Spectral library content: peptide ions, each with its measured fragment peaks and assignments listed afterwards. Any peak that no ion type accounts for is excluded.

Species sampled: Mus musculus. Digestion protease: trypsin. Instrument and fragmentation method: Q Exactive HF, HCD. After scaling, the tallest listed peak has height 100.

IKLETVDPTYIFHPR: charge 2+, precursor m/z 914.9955
120.080	3	immonium F
136.076	4	immonium Y
175.118	8	y1
214.193	2	a2
242.184	16	b2
243.132	5	internal LE
272.170	19	y2
316.150	2	internal TVD
337.258	4	b3-H2O
355.267	13	b3
409.228	3	y3
484.309	2	b4
556.294	4	y4
669.374	6	y5
684.422	2	b6
799.455	11	b7
858.450	3	y14++
933.489	2	y7
1013.511	4	y8-NH3
1030.541	100	y8
1145.569	29	y9
1244.631	11	y10
1345.686	21	y11
1474.729	17	y12
1587.799	15	y13
Assignment confidence: 0.99

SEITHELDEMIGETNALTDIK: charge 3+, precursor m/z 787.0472
129.103	17	y1-H2O
130.086	13	y1-NH3
147.112	21	y1
159.076	4	internal GE-CO
187.071	10	internal GE
189.086	8	a2
215.139	8	internal IT
216.096	8	internal TN
217.082	18	b2
243.136	3	internal EI
245.076	11	internal DE
260.196	28	y2
270.107	3	internal GET-H2O
287.133	4	internal TNA
288.117	4	internal GET
299.171	3	internal NAL
300.153	3	internal IGE
330.165	5	b3
375.222	11	y3
463.216	3	b8++
476.270	31	y4
527.736	4	b9++
540.278	8	a5
568.269	11	b5
589.357	14	y5
660.391	18	y6
669.318	5	a6
697.315	25	b6
774.436	19	y7
810.391	14	b7
875.480	32	y8
925.425	27	b8
1004.525	11	y9
1026.471	10	a9
1036.455	4	b9-H2O
1043.531	11	y10-H2O
1054.467	100	b9
1061.546	72	y10
1167.505	4	b10-H2O
1174.618	10	y11
1185.503	51	b10
1298.587	8	b11
Assignment confidence: 0.99

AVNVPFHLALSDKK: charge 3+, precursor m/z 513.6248
120.081	33	immonium F
129.102	85	y1-H2O
130.086	14	y1-NH3
143.117	100	a2
147.112	23	y1
171.112	36	b2
275.206	20	y2
285.157	17	b3
367.199	17	b4-NH3
382.187	11	internal PFH
566.307	10	b11-H2O++
578.329	20	y10++
661.386	13	y6
774.465	12	y7
911.536	9	y8
1155.642	17	y10
Assignment confidence: 0.99

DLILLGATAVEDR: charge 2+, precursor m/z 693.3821
145.097	3	internal AT-CO
158.092	4	y1-NH3
173.092	5	internal AT
175.119	33	y1
199.180	14	internal LI-CO
201.123	39	a2
227.175	11	internal LI
229.118	69	b2
242.149	3	internal LGA
290.146	10	y2
301.150	3	internal GATA
314.207	4	a3
342.201	68	b3
419.186	4	y3
455.284	16	b4
518.259	5	y4
589.293	8	y5
690.341	14	y6
761.376	12	y7
800.383	5	y8-H2O
818.398	100	y8
913.468	3	y9-H2O
931.481	53	y9
1044.564	36	y10
1157.641	5	y11
Assignment confidence: 0.99

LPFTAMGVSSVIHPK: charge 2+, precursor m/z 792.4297
120.080	80	immonium F
129.102	51	y1-H2O
130.086	9	y1-NH3
147.112	26	y1
183.148	56	a2
211.143	66	b2
217.133	51	internal PF-CO
226.154	12	y2-H2O
235.119	15	internal HP
244.164	100	y2
245.128	40	internal PF
251.148	9	internal IH
328.163	32	internal PFT-H2O
346.175	35	internal PFT
358.212	13	b3
363.211	24	y3-H2O
381.224	49	y3
417.211	41	internal PFTA
441.245	6	b4-H2O
494.305	11	y4
502.300	9	a5
530.297	7	b5
661.339	7	b6
767.431	32	y7
783.420	8	p-H2O++
866.507	11	y8
923.526	71	y9
973.483	7	b10-H2O
1054.565	51	y10
1125.591	24	y11
1126.590	25	y11 iso1
1226.657	41	y12
1373.711	10	y13
Assignment confidence: 0.99